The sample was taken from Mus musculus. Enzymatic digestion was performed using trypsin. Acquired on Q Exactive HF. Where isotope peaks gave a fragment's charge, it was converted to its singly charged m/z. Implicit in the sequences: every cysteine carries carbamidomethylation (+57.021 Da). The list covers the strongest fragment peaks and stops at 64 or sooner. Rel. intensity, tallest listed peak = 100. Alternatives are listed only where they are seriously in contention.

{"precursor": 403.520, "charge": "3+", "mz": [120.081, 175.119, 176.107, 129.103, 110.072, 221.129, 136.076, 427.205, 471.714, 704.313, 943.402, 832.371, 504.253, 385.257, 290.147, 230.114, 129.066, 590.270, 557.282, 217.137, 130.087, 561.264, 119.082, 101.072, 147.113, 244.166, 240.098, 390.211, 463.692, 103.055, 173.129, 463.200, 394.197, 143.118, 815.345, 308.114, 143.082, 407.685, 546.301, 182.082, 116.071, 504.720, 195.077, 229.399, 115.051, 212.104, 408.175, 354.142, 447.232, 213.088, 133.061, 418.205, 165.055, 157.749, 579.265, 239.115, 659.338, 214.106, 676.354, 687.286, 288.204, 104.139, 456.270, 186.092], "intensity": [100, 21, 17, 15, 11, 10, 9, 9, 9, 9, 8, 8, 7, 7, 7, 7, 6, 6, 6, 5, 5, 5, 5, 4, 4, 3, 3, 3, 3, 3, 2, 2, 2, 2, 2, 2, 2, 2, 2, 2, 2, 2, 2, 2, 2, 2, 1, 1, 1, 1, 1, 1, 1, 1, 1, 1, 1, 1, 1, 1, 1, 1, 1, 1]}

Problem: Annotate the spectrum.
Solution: y1 175.119, y2 290.147, y3 427.205, y3^2 214.106, y4 590.270, y5 704.313, y6 832.371, y5-NH3 687.286, y6-NH3 815.345, y6-H2O^2 407.685, y6-NH3^2 408.175, y7-NH3 943.402, y7-H2O^2 471.714, a2 221.129, internal TQ-H2O 212.104, internal TQ 230.114, imm(Q) 101.072, imm(H) 110.072, imm(F) 120.081, imm(Y) 136.076

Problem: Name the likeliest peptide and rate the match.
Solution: FTQQNYHDR
Est. probability: 99%

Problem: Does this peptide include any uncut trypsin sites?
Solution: Count: 0.

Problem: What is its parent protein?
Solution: GTP-binding protein 4 (Gtpbp4, Q99ME9), residues 53 to 61.